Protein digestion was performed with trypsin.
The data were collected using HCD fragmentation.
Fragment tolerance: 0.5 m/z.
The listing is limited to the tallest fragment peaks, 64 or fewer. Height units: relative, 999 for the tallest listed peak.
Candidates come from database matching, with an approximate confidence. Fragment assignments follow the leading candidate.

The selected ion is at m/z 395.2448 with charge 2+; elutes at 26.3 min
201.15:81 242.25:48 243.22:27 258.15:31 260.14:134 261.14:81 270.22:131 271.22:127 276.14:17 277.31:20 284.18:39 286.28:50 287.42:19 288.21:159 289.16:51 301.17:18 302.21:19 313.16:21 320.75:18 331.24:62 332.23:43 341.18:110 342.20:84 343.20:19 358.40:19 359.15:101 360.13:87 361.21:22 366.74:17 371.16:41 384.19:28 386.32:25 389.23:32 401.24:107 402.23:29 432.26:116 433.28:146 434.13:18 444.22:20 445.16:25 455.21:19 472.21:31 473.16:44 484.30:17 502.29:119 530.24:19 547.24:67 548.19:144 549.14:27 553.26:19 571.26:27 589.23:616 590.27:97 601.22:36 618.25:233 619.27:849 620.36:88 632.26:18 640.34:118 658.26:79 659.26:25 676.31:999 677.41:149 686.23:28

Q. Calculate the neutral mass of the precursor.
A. Neutral mass = 2 × (m/z − 1.00728) = 788.475 Da.

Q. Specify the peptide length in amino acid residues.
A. Its length is 7 residues.

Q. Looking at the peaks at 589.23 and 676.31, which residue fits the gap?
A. The match is serine (S): gap 87.08, residue mass 87.03.

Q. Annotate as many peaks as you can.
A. 401.24 [y3 +IIR] | 589.23 [y5 +ST] | 676.31 [y6 +S] | 201.15 [b2 +IS] | 389.23 [b4 +ST] | 384.19 [y3-NH3] | 571.26 [y5-H2O] | 371.16 [b4-H2O] | 260.14 [a3] | 270.22 [y2-H2O or b3-H2O] | 288.21 [y2 or b3] | 502.29 [y4 or b5] | 402.23 [y3 M+1] | 590.27 [y5 M+1] | 677.41 [y6 M+1]

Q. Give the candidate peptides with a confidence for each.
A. ISSTIIR
Reliability: secure
Other possibilities: none found